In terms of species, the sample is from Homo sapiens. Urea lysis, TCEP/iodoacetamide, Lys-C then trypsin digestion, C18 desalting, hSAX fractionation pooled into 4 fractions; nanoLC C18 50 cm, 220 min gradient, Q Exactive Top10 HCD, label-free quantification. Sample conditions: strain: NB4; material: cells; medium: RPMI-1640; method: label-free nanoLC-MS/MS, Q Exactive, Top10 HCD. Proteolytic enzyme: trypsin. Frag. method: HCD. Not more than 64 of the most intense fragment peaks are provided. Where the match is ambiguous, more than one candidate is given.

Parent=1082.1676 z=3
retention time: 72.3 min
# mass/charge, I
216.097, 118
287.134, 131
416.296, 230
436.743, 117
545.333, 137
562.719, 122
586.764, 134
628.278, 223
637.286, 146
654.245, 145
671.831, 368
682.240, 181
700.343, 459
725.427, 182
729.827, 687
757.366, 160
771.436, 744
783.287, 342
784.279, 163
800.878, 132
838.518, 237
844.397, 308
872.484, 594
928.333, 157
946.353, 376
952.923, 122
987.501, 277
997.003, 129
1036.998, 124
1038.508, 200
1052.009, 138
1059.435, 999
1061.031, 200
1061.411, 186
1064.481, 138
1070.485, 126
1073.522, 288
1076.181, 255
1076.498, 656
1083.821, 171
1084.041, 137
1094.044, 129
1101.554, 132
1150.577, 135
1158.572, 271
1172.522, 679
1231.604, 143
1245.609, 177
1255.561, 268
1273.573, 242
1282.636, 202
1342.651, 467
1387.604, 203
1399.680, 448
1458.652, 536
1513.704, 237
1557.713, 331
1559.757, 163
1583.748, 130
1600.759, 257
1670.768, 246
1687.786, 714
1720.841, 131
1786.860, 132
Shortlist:
1) (pyro)-QIC(cam)C(cam)HTYLLTNAVSSNGPSGNDTPEELRK: almost certain
Monoisotopic mass: 3243.4925 Da
Precursor mass error: -3.5 ppm
Bonds covered: 21 of 28
Species: Homo sapiens
Precursor neutral mass: 3243.481 Da
Order not fixed by the main ion series: Q1-H5, P24-E25, L27-K29
Ion assignments: y3 at 416.30 | y4 at 545.33 | y6 at 771.44 | y7 at 872.48 | y7++ at 436.74 | y8 at 987.50 | y9 at 1101.55 | y10 at 1158.57 | y11 at 1245.61 | y12 at 1342.65 | y12++ at 671.83 | y13 at 1399.68 | y13++ at 700.34 | y14 at 1513.70 | y14++ at 757.37 | y15 at 1600.76 | y15++ at 800.88 | y16 at 1687.79 | y16++ at 844.40 | y17 at 1786.86 | y20++ at 1037.00 | y23++ at 1231.60 | b5 at 682.24 | b6 at 783.29 | b7 at 946.35 | b8 at 1059.44 | b9 at 1172.52 | b9++ at 586.76 | b10 at 1273.57 | b10++ at 637.29 | b11 at 1387.60 | b12 at 1458.65 | b12++ at 729.83 | b13 at 1557.71 | y15-NH3 at 1583.75 | y16-NH3 at 1670.77 | b7-H2O at 928.33 | b10-H2O at 1255.56 | b10-H2O++ at 628.28 | a5 at 654.25 | precursor-H2O+++ at 1076.18 | precursor-NH3+++ at 1076.50 | internal TN at 216.10 | internal TNA at 287.13